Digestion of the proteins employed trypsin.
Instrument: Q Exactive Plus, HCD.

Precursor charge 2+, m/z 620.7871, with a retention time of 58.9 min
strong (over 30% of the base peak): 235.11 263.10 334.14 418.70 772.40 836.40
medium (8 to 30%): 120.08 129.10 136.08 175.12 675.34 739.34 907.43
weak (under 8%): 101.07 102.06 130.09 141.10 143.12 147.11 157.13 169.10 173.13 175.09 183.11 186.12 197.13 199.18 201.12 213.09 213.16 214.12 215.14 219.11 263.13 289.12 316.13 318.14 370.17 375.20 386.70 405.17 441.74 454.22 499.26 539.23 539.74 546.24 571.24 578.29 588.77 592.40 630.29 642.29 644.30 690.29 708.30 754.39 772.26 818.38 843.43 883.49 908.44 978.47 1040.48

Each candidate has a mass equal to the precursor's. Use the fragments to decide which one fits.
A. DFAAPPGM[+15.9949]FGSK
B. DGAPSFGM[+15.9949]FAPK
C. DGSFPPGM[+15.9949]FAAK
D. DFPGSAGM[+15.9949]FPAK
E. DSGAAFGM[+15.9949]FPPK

Pick A, DFAAPPGM[+15.9949]FGSK.

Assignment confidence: confident
Annotation: b3 = 334.14, b2 = 263.10, y8 = 836.40, y8-CH4SO = 772.40, a2 = 235.11, y8++ = 418.70, y7 = 739.34, imm. F = 120.08, y9 = 907.43, y7-CH4SO = 675.34, y1-H2O = 129.10, y1 = 147.11, y8-H2O = 818.38, y8-CH4SO++ = 386.70, y9-CH4SO = 843.43, y10 = 978.47, y6 = 642.29, y7++ = 370.17, internal AP-CO = 141.10, internal AP = 169.10, y6-CH4SO = 578.29, y1-NH3 = 130.09, internal FA = 219.11, b3-H2O = 316.13, y9++ = 454.22